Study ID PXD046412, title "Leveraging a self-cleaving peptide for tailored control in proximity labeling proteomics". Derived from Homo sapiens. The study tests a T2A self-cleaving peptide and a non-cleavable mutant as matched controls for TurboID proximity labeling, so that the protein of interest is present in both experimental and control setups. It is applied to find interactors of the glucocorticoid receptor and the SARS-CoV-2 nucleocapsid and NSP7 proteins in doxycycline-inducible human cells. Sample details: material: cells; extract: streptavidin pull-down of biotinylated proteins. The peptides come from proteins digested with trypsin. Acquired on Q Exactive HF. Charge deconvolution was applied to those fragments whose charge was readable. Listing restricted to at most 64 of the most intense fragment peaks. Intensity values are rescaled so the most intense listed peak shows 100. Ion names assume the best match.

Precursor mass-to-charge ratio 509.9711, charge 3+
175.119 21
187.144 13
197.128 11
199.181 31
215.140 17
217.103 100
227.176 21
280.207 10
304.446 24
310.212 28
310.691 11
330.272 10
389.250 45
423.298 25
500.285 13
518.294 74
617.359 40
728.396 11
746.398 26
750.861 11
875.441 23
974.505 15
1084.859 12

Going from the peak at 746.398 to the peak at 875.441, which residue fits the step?
Delta = 129.043; match: glutamate (E) (residue mass 129.043).

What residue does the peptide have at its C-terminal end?
Arginine (R)

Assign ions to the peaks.
175.119 y1; 389.250 y3; 518.294 y4; 617.359 y5; 746.398 y6; 875.441 y7; 974.505 y8; 227.176 b2; 500.285 y4-H2O; 728.396 y6-H2O; 423.298 b4-H2O; 199.181 a2; 187.144 int(IT-CO); 197.128 int(IT-H2O); 215.140 int(IT)

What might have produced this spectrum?
ILITIVEEVETLR
Probability correct: 0.99

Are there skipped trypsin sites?
Count: 0.

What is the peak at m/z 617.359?
Ion y5 is the peak at m/z 617.359: the last 5 residues (VETLR), charge 1+.